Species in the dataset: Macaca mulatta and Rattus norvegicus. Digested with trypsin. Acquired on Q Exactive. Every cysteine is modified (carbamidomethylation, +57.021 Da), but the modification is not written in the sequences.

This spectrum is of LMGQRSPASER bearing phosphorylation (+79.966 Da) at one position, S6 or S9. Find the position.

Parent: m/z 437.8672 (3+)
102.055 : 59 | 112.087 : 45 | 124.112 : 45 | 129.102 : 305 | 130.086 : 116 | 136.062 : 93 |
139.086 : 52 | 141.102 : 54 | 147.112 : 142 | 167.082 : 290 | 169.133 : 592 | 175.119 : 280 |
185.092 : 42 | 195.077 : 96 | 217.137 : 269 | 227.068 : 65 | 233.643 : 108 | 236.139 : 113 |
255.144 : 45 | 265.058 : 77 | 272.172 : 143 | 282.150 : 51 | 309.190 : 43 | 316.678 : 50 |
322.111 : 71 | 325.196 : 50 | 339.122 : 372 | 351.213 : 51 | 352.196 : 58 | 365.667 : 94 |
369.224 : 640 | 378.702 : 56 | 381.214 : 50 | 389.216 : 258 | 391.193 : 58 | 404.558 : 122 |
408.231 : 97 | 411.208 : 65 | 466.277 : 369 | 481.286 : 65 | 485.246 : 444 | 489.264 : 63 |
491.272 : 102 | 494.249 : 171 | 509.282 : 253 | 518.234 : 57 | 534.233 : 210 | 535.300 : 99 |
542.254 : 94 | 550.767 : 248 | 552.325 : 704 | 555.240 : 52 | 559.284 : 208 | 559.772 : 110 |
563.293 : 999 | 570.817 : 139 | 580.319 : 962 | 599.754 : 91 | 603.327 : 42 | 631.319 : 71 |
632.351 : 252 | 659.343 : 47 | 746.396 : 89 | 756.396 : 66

For y3 at 391.193 and y5 at 559.284, S6 gives a match and placement on S9 gives none. S6 bears the modification, and the peptide is LMGQRS(ph)PASER.

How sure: 99%
Peaks accounted for: 175.119 y1 | 391.193 y3 | 559.284 y5 | 534.233 y9++ | 599.754 y10++ | 542.254 y5-NH3 | 485.246 y9-H3PO4++ | 550.767 y10-H3PO4++ | 217.137 a2 | 102.055 E immonium | 112.087 R-NH3 immonium